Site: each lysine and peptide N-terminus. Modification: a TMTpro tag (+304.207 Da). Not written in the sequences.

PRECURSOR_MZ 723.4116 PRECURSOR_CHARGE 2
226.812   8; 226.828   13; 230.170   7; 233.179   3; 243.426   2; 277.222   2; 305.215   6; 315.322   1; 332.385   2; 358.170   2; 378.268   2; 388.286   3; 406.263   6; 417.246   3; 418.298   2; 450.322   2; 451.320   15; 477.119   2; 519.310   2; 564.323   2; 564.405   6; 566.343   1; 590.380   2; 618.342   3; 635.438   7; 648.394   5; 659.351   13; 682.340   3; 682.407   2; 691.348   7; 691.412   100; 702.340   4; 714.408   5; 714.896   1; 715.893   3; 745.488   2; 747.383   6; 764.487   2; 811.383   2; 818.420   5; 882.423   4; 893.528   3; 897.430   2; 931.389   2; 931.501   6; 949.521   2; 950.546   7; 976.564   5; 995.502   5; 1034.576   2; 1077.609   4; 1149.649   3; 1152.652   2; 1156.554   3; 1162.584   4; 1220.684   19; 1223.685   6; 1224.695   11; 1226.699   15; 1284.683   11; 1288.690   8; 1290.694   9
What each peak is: {"451.320": "y1 +K", "564.405": "y2 +L", "635.438": "y3 +A", "764.487": "y4 +E", "893.528": "y5 +E", "406.263": "b1 +T", "682.340": "b3 +M(+15.99)E", "811.383": "b4 +E", "882.423": "b5 +A", "995.502": "b6 +L", "976.564": "y6-CH4SO", "618.342": "b3-CH4SO", "747.383": "b4-CH4SO", "818.420": "b5-CH4SO", "931.501": "b6-CH4SO", "378.268": "a1", "691.412": "p-CH4SO(2+)", "714.408": "p-H2O(2+)", "714.896": "p-NH3(2+)", "305.215": "tag ion"}
Call: TM(+15.99)EEALK
Certainty: very strong, 99%
Competing matches: n/a
Precursor error: -0.4 ppm; Cleavages seen: 6 of 6; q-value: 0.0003; Protein: Peptidase, M16 family (Bd1078, Q6MNZ4); Protein positions: 361-367; Observed mass: 1444.809 Da

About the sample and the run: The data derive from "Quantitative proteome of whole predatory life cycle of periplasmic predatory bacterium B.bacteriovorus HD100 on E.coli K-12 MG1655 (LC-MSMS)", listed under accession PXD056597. Sampled organism(s): Bdellovibrio bacteriovorus HD100. Recorded for this sample: strain: HD100 and K-12 MG1655; material: cell pellet; genotype: wild type; medium: Ca/HEPES buffer. The digesting enzyme was trypsin. Instrument for these spectra: Orbitrap Fusion Lumos.